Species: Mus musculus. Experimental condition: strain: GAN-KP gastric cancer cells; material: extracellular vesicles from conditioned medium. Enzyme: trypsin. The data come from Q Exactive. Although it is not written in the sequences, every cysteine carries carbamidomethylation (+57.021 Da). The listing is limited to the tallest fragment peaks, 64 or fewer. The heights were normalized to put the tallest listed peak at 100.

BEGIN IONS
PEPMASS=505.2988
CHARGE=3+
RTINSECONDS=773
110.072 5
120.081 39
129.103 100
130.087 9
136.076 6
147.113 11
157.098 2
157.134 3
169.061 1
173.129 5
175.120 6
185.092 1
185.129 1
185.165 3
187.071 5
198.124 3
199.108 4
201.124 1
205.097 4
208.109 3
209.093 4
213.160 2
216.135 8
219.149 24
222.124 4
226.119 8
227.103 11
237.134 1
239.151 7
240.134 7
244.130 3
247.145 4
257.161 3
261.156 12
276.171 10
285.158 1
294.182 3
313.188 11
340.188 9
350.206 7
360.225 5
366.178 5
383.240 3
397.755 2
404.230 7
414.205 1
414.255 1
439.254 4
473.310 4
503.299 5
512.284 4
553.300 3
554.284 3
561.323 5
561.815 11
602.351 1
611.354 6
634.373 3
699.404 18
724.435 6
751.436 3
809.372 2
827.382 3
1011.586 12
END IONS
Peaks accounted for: 120.081 [imm(F)], 129.103 [y1-H2O], 130.087 [y1-NH3], 147.113 [y1], 219.149 [a2], 244.130 [y2-NH3], 247.145 [b2], 261.156 [y2], 313.188 [internal-PSK], 340.188 [internal-PEI], 350.206 [y6 2+], 360.225 [y3], 404.230 [internal-FKQ], 414.255 [y7 2+], 439.254 [internal-PEIV], 473.310 [y4], 503.299 [b4], 512.284 [b9-H2O 2+], 553.300 [internal-PEIVN], 561.323 [y10-H2O 2+], 561.815 [y10-NH3 2+], 602.351 [y5], 634.373 [y11 2+], 699.404 [y6], 1011.586 [y9]
Peptide candidates:
#1 VFKQPSKPEIVNK	99%
Formula: C70H116N18O19
Backbone bonds with an ion: 9 of 12
Species: Mus musculus